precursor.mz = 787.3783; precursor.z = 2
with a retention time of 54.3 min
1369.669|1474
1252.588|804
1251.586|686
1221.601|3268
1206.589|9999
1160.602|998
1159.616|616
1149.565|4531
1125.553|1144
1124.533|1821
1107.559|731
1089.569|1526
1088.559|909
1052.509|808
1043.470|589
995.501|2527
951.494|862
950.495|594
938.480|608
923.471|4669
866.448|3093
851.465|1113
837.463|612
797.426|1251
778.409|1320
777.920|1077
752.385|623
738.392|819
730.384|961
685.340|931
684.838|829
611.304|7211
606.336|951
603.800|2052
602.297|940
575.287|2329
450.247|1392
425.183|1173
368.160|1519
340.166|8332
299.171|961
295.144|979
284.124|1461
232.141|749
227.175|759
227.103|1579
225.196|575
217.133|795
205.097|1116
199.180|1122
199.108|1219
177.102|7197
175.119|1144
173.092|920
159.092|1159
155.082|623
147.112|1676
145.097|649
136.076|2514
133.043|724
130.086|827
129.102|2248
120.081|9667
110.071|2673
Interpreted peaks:
mz,ion
120.081,immonium F
136.076,immonium Y
155.082,internal GP
175.119,y1
177.102,a1
199.108,internal PE-CO
205.097,b1
227.103,internal PE
232.141,y2
284.124,internal GPE
340.166,a2
368.160,b2
425.183,b3
450.247,y4
575.287,y11 2+
603.800,y12 2+
606.336,y6
685.340,y13 2+
752.385,y7-NH3
866.448,y8
923.471,y9
1052.509,y10
1149.565,y11
1206.589,y12
1369.669,y13
Peptide call: [Carbamidomethyl]-FYGPEGPYGVFAGR
Probability: 80%
Other possibilities: -
Measured neutral mass: 1572.742 Da

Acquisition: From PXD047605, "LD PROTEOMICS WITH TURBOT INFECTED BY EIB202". Biological source: Scophthalmus maximus. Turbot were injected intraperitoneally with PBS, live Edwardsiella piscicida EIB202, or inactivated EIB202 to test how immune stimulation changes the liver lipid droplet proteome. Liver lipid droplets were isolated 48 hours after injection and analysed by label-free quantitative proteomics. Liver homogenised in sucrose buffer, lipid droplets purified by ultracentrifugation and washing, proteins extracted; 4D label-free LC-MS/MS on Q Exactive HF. Conditions of this sample: material: liver lipid droplets; time: 48 hours post-injection; treatment: PBS injection (control). Protein cleavage by trypsin. Which instrument and fragmentation? Q Exactive HF and HCD.